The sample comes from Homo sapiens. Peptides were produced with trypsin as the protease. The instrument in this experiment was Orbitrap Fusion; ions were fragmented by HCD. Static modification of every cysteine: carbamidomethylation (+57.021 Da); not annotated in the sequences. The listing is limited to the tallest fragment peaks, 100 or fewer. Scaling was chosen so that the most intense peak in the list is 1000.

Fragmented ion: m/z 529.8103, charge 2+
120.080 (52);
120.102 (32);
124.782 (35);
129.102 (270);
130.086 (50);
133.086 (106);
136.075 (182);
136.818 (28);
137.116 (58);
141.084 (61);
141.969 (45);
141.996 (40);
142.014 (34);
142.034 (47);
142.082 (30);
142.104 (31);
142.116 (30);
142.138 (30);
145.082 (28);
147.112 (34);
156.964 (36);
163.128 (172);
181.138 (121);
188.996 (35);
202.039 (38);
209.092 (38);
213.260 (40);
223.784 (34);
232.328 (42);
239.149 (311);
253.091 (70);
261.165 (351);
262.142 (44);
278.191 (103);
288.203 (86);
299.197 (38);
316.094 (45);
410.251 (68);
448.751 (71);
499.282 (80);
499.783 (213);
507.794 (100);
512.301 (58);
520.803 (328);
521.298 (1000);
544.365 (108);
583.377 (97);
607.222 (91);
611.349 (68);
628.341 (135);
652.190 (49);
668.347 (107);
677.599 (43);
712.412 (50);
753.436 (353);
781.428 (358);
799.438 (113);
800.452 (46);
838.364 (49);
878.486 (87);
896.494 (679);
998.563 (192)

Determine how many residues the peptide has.
Residue count: 9.

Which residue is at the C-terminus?
Arginine, written R.

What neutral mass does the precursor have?
1057.606 Da [(m/z − 1.00728) × 2].

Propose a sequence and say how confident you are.
R[Label:13C(6)]PSTYGIPR[Label:13C(6)] (0.99)

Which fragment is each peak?
181.138 (y1), 278.191 (y2), 712.412 (y6), 799.438 (y7), 896.494 (y8), 448.751 (y8^2), 668.347 (b6), 781.428 (b7), 878.486 (b8), 163.128 (y1-18), 261.165 (y2-17), 753.436 (a7), 520.803 (precursor-18^2), 521.298 (precursor-17^2), 136.075 (imm(Y))

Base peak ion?
The ion observed at m/z 521.298 is precursor-17^2. It represents the whole peptide after loss of ammonia.

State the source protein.
General transcription factor II-I (GTF2I, P78347), residues 410 to 418.